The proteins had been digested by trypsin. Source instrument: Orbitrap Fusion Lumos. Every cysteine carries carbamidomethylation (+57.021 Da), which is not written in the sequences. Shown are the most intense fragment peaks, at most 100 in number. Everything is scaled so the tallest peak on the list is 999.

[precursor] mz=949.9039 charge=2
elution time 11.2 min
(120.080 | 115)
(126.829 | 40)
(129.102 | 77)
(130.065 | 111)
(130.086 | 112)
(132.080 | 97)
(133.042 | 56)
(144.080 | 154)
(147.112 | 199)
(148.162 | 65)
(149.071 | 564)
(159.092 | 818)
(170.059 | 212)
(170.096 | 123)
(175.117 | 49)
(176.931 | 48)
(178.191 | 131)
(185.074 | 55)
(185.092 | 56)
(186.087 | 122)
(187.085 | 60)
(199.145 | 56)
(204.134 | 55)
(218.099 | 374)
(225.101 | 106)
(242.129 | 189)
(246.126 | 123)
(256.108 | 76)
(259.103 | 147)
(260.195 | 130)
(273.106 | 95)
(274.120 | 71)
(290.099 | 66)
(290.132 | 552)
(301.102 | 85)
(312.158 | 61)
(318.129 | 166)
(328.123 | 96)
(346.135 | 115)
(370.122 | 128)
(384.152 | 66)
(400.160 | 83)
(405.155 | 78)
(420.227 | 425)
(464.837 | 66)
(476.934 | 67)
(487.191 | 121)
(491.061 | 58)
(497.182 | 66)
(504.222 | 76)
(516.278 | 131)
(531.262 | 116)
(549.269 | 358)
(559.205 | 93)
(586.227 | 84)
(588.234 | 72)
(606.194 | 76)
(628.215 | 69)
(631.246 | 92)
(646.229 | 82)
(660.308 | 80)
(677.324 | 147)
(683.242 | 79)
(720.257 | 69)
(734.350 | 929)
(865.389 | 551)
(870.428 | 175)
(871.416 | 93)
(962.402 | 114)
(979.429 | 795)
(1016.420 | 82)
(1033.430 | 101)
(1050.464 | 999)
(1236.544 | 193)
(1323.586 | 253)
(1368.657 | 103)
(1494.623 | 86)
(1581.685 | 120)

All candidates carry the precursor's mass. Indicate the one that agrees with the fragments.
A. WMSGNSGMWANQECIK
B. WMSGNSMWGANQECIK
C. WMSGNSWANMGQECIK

Candidate C, WMSGNSWANMGQECIK. Per candidate, the matched b and y ions number 11 for A, 11 for B and 15 for C.

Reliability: very strong, 99%
Assignments:
mz,ion
147.112,y1 +K
260.195,y2 +I
420.227,y3 +C
549.269,y4 +E
677.324,y5 +Q
734.350,y6 +G
865.389,y7 +M
979.429,y8 +N
1050.464,y9 +A
1236.544,y10 +W
1323.586,y11 +S
1494.623,y13 +GN
1581.685,y14 +S
318.129,b2 +WM
405.155,b3 +S
129.102,y1-18
130.086,y1-17
531.262,y4-18
660.308,y5-17
962.402,y8-17
1033.430,y9-17
559.205,b5-17
646.229,b6-17
1016.420,b9-18
290.132,a2
186.087,internal-AN
246.126,internal-CI-28
259.103,internal-SGN
274.120,internal-CI
346.135,internal-SGNS
133.042,immonium C(cam)
159.092,immonium W